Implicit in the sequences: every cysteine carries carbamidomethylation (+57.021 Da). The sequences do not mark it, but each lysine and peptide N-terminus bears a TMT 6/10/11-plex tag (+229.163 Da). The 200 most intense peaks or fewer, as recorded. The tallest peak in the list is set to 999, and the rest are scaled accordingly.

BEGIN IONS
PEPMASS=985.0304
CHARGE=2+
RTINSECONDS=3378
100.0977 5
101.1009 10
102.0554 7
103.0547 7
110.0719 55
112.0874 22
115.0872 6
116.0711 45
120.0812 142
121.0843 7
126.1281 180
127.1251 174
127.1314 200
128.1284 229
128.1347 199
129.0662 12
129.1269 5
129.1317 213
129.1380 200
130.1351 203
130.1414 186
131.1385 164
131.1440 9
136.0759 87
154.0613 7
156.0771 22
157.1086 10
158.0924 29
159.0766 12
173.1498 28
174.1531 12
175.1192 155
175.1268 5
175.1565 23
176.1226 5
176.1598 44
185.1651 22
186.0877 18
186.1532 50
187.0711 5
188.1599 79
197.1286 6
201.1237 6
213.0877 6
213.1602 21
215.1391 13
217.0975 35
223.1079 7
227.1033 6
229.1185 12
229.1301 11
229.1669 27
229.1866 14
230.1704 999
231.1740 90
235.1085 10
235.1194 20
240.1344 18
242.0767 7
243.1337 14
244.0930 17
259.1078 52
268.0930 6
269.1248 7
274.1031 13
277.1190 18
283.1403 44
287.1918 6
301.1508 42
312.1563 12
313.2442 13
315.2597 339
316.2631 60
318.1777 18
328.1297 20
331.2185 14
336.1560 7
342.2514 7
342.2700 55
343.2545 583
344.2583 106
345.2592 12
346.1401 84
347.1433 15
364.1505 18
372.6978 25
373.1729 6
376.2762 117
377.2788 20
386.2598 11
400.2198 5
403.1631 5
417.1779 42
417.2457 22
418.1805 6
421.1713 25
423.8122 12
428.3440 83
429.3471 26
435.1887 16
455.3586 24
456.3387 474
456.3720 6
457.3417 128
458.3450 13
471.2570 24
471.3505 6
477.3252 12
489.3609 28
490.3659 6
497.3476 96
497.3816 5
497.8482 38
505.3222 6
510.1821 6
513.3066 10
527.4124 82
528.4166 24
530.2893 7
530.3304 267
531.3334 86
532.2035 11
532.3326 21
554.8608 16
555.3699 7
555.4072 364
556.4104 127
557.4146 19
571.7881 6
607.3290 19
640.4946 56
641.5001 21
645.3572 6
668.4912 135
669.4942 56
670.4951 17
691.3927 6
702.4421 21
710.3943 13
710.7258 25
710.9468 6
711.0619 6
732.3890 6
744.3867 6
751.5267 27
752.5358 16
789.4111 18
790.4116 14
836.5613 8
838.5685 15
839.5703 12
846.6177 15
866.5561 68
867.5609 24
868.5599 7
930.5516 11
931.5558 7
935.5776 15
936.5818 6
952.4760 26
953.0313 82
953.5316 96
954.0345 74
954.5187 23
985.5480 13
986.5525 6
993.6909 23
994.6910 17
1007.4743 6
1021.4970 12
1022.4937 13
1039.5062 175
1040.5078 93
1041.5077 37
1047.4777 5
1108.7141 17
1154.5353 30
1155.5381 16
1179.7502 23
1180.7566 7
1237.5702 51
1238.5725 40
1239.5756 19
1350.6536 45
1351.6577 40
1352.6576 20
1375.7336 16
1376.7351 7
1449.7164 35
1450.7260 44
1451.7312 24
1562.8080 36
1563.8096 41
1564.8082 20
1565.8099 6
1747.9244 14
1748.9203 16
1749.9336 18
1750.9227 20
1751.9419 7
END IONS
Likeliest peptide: IIVIM(ox)DSYGSDLVE(me)R (90%)
Mods: oxidation on M5 and methylation on E14 | Molecular formula: C84[13C]4H146N19[15N]O28S | Calculated mass: 1968.0441 Da | Bond coverage: 14 of 14 | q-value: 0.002 | Organism: Mus musculus | Precursor neutral mass: 1968.046 Da | Order taken from the database: none
Ion assignments: 175.1192 (y1), 318.1777 (y2), 417.2457 (y3), 530.3304 (y4), 645.3572 (y5), 732.3890 (y6), 789.4111 (y7), 952.4760 (y8), 1039.5062 (y9), 1154.5353 (y10), 343.2545 (b1), 456.3387 (b2), 555.4072 (b3), 668.4912 (b4), 930.5516 (b6), 157.1086 (y1-H2O), 158.0924 (y1-NH3), 301.1508 (y2-NH3), 400.2198 (y3-NH3), 513.3066 (y4-NH3), 1021.4970 (y9-H2O), 1237.5702 (y11-CH4SO), 1350.6536 (y12-CH4SO), 1449.7164 (y13-CH4SO), 1562.8080 (y14-CH4SO), 751.5267 (b5-CH4SO), 866.5561 (b6-CH4SO), 1375.7336 (b11-CH4SO), 315.2597 (a1), 428.3440 (a2), 527.4124 (a3), 640.4946 (a4), 953.0313 (p-CH4SO++), 185.1651 (internal IV-CO), 201.1237 (internal DL-CO), 213.1602 (internal IV), 215.1391 (internal VE(me)-CO), 229.1185 (internal DL), 243.1337 (internal VE(me)), 373.1729 (internal GSDL), 112.0874 (imm(R-NH3)), 136.0759 (imm(Y)), 230.1704 (tag ion), 126.1281 (tag reporter), 127.1251 (tag reporter), 127.1314 (tag reporter), 128.1284 (tag reporter), 128.1347 (tag reporter), 129.1269 (tag reporter), 129.1317 (tag reporter), 129.1380 (tag reporter), 130.1351 (tag reporter), 130.1414 (tag reporter), 131.1385 (tag reporter), 131.1440 (tag reporter), 176.1226 (y1 isotope), 231.1740 (tag ion isotope), 316.2631 (a1 isotope), 344.2583 (b1 isotope), 345.2592 (b1 2nd isotope), 429.3471 (a2 isotope), 457.3417 (b2 isotope), 458.3450 (b2 2nd isotope), 528.4166 (a3 isotope), 531.3334 (y4 isotope), 532.3326 (y4 2nd isotope), 556.4104 (b3 isotope), 557.4146 (b3 2nd isotope), 641.5001 (a4 isotope), 669.4942 (b4 isotope), 670.4951 (b4 2nd isotope), 752.5358 (b5-CH4SO isotope), 790.4116 (y7 isotope), 867.5609 (b6-CH4SO isotope), 868.5599 (b6-CH4SO 2nd isotope), 931.5558 (b6 isotope), 953.5316 (p-CH4SO++ isotope), 954.0345 (p-CH4SO++ 2nd isotope), 1022.4937 (y9-H2O isotope), 1040.5078 (y9 isotope), 1041.5077 (y9 2nd isotope), 1155.5381 (y10 isotope), 1238.5725 (y11-CH4SO isotope), 1239.5756 (y11-CH4SO 2nd isotope), 1351.6577 (y12-CH4SO isotope), 1352.6576 (y12-CH4SO 2nd isotope), 1376.7351 (b11-CH4SO isotope), 1450.7260 (y13-CH4SO isotope), 1451.7312 (y13-CH4SO 2nd isotope), 1563.8096 (y14-CH4SO isotope), 1564.8082 (y14-CH4SO 2nd isotope), 1565.8099 (y14-CH4SO 3rd isotope)

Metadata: Sample species: Mus musculus. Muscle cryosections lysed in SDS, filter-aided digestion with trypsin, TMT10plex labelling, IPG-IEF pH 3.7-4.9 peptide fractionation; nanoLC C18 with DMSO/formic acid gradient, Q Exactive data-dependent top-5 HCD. The protein sample was treated with trypsin for digestion. Fragmentation: HCD; instrument: Q Exactive.